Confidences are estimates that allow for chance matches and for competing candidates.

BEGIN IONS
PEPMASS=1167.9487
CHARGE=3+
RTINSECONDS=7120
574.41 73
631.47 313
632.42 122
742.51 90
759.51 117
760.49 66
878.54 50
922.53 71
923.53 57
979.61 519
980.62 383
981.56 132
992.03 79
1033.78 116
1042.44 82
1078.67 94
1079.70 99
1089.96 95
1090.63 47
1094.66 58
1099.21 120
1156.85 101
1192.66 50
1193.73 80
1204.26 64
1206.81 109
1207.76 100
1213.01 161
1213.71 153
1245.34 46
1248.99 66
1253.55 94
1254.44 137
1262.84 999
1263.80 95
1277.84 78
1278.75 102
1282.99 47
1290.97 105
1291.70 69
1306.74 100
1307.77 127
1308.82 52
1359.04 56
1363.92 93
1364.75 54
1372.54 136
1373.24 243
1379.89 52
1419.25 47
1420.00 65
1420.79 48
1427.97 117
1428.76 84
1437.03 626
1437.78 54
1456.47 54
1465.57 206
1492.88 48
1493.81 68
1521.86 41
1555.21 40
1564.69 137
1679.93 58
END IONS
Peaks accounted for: 574.41: y3 +PTK(tmt), 631.47: y4 +G, 759.51: y5 +Q, 922.53: y6 +Y, 979.61: y7 +G, 1078.67: y8 +V, 1192.66: y9 +N, 1306.74: y10 +N, 1206.81: b9, 1277.84: b10 +A, 1492.88: b12 +TN, 1042.44: b18++, 1213.01: b21++ +LNN, 1290.97: b23++ +VG, 1372.54: b24++ +Y, 742.51: y5-NH3, 760.49: y5 isotope, 980.62: y7 isotope, 1207.76: b9 isotope
Rank 1: (tmt)-HGIILNSEIATNGETSDTLNNVGYQGPTK(tmt) (highly likely)
PTMs: a TMT 6/10/11-plex tag on the N-terminus and a TMT 6/10/11-plex tag on K29 | Chemical formula: C145[13C]8H247N39[15N]2O52 | Bond coverage: 12 of 28 | Protein match: Leucine-rich repeat flightless-interacting protein 1 (LRRFIP1, Q32MZ4) | Organism: Homo sapiens | Measured neutral mass: 3500.824 Da | Order taken from the database: H1-I9, T11-N12, G13-T18, P27-K29

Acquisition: In terms of species, the sample is from Homo sapiens. Sample conditions: run type: fraction series; strain: Jurkat; material: cells; health: T-cell acute lymphoblastic leukemia cell line; time: 4 hours; tmt channels: vehicle (DMSO) x3, ALV1 1 µM, ALV2 1 µM; fraction: 10. The peptides come from proteins digested with trypsin. MS/MS on Orbitrap Fusion Lumos, fragmentation by CID. Expect fragment mass errors of up to 0.5 m/z.